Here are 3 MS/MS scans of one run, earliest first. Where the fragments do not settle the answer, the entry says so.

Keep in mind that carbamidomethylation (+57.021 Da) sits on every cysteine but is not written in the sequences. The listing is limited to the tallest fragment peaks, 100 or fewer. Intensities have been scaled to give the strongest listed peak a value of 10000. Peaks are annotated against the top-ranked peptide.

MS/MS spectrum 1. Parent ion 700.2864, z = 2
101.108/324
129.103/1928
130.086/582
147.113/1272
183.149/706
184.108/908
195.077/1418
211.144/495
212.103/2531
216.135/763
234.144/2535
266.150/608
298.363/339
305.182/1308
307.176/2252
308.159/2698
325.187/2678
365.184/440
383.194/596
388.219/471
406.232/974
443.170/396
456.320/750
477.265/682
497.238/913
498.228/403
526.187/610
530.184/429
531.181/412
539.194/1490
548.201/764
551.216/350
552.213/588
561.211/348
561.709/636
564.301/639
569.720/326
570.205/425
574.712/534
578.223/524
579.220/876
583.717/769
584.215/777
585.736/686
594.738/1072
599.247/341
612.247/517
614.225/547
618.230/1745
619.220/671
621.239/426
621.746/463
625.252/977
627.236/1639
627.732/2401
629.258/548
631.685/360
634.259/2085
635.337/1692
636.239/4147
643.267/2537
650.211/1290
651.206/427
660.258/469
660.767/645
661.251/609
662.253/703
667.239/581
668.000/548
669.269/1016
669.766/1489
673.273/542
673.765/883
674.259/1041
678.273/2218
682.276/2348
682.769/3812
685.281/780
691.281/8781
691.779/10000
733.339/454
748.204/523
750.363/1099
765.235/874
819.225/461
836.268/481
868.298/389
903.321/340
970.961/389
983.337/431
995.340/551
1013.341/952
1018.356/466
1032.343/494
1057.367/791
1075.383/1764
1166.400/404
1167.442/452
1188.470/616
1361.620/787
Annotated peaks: 147.113 y(1)+ +K; 234.144 y(2)+ +S; 305.182 y(3)+ +A; 406.232 y(4)+ +T; 477.265 y(5)+ +A; 564.301 y(6)+ +S; 635.337 y(7)+ +A; 750.363 y(8)+ +D; 1018.356 y(10)+ +DD(ca); 1075.383 y(11)+ +G; 1188.470 y(12)+ +L; 594.738 y(12)++; 643.267 y(13)++ +P; 212.103 b(2)+ +NP; 325.187 b(3)+ +L; 497.238 b(5)+ +GD; 650.211 b(6)+ +D(ca); 765.235 b(7)+ +D; 836.268 b(8)+ +A; 129.103 y(1)-H2O+; 130.086 y(1)-NH3+; 216.135 y(2)-H2O+; 388.219 y(4)-H2O+; 733.339 y(8)-NH3+; 443.170 y(9)-H2O++; 1057.367 y(11)-H2O+; 585.736 y(12)-H2O++; 634.259 y(13)-H2O++; 195.077 b(2)-NH3+; 307.176 b(3)-H2O+; 308.159 b(3)-NH3+; 365.184 b(4)-NH3+; 748.204 b(7)-NH3+; 184.108 a(2)+; 691.281 precursor-H2O++; 691.779 precursor-NH3++; 183.149 int(PL-CO); 211.144 int(PL); 383.194 int(PLGD); 101.108 immonium K
Suggested sequence: NPLGDDDASATASK with a calcium ion in place of two protons (+37.947 Da); the site is not settled
Est. probability: 0.90
Protein: Rhodopsin (Rho, P15409)

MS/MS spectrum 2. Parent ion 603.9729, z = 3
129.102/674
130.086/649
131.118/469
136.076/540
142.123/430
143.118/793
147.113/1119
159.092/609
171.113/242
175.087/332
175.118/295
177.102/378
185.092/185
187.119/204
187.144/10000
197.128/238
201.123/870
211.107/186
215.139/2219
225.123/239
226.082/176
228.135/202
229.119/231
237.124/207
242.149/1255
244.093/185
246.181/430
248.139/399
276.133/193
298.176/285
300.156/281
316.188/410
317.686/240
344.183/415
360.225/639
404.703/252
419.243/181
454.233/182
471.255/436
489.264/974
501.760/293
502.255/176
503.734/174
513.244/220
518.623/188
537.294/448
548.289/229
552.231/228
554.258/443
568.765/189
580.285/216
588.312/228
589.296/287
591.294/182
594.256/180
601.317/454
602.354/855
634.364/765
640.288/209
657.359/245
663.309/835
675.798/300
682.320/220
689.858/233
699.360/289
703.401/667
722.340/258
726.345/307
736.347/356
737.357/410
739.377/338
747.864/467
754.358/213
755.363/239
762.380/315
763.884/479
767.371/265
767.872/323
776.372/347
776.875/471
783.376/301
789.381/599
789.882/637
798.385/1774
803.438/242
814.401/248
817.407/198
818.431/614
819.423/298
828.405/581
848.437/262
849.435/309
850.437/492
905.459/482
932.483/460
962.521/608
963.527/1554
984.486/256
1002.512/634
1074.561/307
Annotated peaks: 147.113 y(1)+ +K; 246.181 y(2)+ +V; 360.225 y(3)+ +N; 489.264 y(4)+ +E; 602.354 y(5)+ +I; 703.401 y(6)+ +T; 818.431 y(7)+ +D; 1002.512 y(9)+ +PS; 501.760 y(9)++; 747.864 y(13)++; 798.385 y(14)++ +T; 215.139 b(2)+ +TI; 316.188 b(3)+ +T; 580.285 b(5)+ +LE(na); 905.459 b(8)+ +VEP; 129.102 y(1)-H2O+; 130.086 y(1)-NH3+; 471.255 y(4)-H2O+; 984.486 y(9)-H2O+; 682.320 y(12)-H2O++; 789.381 y(14)-H2O++; 789.882 y(14)-NH3++; 197.128 b(2)-H2O+; 298.176 b(3)-H2O+; 187.144 a(2)+; 185.092 int(PS); 201.123 int(VE-CO); 211.107 int(VE-H2O); 226.082 int(EN-H2O); 229.119 int(VE); 244.093 int(EN); 344.183 int(TIE)
Suggested sequence: TITLEVEPSDTIENVK and a sodium ion in place of a proton (+21.982 Da), position not fixed by the fragments
Est. probability: 0.90

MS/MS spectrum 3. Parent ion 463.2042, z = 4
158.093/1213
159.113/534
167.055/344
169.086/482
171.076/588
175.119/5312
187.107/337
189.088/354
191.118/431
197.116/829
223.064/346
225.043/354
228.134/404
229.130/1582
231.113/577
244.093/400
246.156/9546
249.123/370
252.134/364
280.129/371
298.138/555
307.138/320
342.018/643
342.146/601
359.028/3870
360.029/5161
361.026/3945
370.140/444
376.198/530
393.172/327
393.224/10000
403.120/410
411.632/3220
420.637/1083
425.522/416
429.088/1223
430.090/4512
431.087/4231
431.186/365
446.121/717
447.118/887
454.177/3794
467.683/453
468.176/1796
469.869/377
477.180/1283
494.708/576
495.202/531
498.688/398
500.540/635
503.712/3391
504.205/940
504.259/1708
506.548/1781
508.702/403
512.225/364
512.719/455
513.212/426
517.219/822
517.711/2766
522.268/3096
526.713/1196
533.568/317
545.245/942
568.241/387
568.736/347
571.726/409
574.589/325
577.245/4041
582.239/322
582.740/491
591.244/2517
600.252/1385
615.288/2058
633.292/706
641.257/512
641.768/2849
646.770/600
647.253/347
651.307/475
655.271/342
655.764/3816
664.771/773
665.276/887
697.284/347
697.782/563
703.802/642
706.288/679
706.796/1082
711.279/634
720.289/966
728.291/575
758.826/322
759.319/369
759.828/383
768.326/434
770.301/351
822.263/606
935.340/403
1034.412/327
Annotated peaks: 175.119 y(1)+ +R; 246.156 y(2)+ +A; 393.224 y(3)+ +F; 197.116 y(3)++; 522.268 y(4)+ +E; 651.307 y(5)+ +E; 703.802 y(11)++; 158.093 y(1)-NH3+; 229.130 y(2)-NH3+; 376.198 y(3)-NH3+; 504.259 y(4)-H2O+; 633.292 y(5)-H2O+; 758.826 y(12)-H2O++; 759.319 y(12)-NH3++; 298.138 b(3)-H2O+; 822.263 b(7)-H2O+; 935.340 b(8)-H2O+; 1034.412 b(9)-H2O+; 189.088 a(2)+; 759.828 y(12)-NH3++ isotope
Suggested sequence: ESVQDENLVFEEFAR with a calcium ion in place of two protons (+37.947 Da); the site is not settled
Est. probability: 0.40

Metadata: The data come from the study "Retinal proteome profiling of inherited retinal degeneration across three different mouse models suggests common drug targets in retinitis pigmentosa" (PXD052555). organism=Mus musculus. Recorded for this sample: material: retina; genotype: wild type; health: healthy; time: postnatal day 38; setting: dark rearing to postnatal day 28, then cyclic light rearing for 9 days; sex: female. The proteins were cleaved with trypsin. Spectra from Q Exactive, fragmentation method HCD.